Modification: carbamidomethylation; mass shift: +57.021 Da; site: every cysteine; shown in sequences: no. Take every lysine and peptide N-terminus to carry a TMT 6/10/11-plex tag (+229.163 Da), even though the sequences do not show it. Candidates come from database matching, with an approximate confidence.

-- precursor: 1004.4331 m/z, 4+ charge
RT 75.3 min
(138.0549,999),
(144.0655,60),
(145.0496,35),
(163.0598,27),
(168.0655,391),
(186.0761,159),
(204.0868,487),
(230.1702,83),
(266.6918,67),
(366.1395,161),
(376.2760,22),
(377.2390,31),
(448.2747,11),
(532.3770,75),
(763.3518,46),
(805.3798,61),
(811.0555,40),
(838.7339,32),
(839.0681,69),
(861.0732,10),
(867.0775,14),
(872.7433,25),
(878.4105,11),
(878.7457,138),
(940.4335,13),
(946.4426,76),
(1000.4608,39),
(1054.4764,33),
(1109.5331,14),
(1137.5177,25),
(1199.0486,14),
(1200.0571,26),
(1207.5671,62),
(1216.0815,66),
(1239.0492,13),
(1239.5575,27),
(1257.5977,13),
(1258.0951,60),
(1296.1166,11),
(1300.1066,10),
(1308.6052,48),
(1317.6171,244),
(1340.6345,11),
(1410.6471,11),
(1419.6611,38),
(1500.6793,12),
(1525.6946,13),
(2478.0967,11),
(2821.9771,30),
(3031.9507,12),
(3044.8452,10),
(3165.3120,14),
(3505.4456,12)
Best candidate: FAN(HexNAc3Hex6)NTEGQCGTCTNDRK picked at isotope +2 (highly likely)
Mods: an N-glycan of composition HexNAc3Hex6 on N3
Molecular formula: C152[13C]8H260N32[15N]2O80S2
Share of listed intensity explained: 82%
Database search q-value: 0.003
Protein: Mucin-5AC (MUC5AC, P98088)
Location: 5055-5071
Organism: Homo sapiens
Neutral mass: 4013.703 Da (M+2 peak)
Order taken from the database: T5-E6, G7-Q8, C9-G10, T11-D15
Peak assignments: 138.05 (HexNAc fragment oxonium), 204.09 (HexNAc oxonium), 168.07 (HexNAc-2H2O oxonium), 1317.62 (Y1^2), 366.14 (HexHexNAc oxonium), 186.08 (HexNAc-H2O oxonium), 878.75 (Y1^3), 230.17 (tag ion), 946.44 (b7-17), 532.38 (y2), 266.69 (y2^2), 1216.08 (Y0^2), 144.07 (HexNAc fragment oxonium), 1308.61 (b10), 763.35 (y11^2), 811.06 (Y0^3), 1000.46 (Y3^3), 1054.48 (Y4^3), 377.24 (b1), 376.28 (y1), 1525.69 (y11), 878.41 (y13^2), 1340.63 (y9), 448.27 (b2)

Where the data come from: Organism: Homo sapiens. Experimental condition: material: lung tissue; clinical group: never-smoker lung adenocarcinoma without EGFR or ALK alteration; extract: tryptic peptides, high-pH reversed-phase fraction, global proteome; fraction: 6. Protein cleavage by trypsin. Instrument: Q Exactive (fragmentation by HCD).